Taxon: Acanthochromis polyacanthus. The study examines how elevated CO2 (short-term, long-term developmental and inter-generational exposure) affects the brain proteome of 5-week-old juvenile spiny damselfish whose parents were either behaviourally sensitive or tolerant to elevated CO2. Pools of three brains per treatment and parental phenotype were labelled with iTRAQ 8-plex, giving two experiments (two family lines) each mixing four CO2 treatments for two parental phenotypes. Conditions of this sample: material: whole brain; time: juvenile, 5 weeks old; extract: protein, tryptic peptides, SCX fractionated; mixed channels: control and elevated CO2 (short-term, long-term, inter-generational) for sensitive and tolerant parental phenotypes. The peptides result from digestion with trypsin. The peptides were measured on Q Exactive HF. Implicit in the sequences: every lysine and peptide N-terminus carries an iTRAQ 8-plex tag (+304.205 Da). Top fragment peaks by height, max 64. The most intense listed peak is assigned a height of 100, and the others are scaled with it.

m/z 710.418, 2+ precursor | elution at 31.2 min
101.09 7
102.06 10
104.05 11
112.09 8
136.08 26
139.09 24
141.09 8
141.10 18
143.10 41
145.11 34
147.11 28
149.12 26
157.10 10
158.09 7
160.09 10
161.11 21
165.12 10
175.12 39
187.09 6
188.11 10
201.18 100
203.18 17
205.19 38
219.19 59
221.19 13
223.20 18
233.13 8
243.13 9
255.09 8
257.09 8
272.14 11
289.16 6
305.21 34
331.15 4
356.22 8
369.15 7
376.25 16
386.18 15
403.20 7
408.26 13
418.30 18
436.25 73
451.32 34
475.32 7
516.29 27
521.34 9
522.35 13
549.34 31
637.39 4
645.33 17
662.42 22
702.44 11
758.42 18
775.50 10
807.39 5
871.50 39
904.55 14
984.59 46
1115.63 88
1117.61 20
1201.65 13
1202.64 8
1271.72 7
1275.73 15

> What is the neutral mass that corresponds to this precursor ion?
Neutral mass: 1418.821 Da; formula: (m/z − 1.00728) × 2.

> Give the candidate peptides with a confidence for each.
MILLEINNR
Certainty: very high, 99%
Lower-ranked matches: none

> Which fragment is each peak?
b1 436.25, y8 984.59, y7 871.50, y1 175.12, intact tag 305.21, b2 549.34, y4 516.29, b3 662.42, y6 758.42, y5 645.33, y3-NH3 386.18, b5 904.55, a1 408.26, y2-NH3 272.14, imm M 104.05, imm E 102.06, b4 775.50, a2 521.34, imm R-NH3 112.09, int(LLE) 356.22, y1-NH3 158.09, y3 403.20, y2 289.16

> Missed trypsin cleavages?
The peptide contains none.

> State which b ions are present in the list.
b1, b2, b3, b4 and b5.

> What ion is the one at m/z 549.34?
The ion observed at m/z 549.34 is b2. It represents the first 2 residues (MI), charge 1+.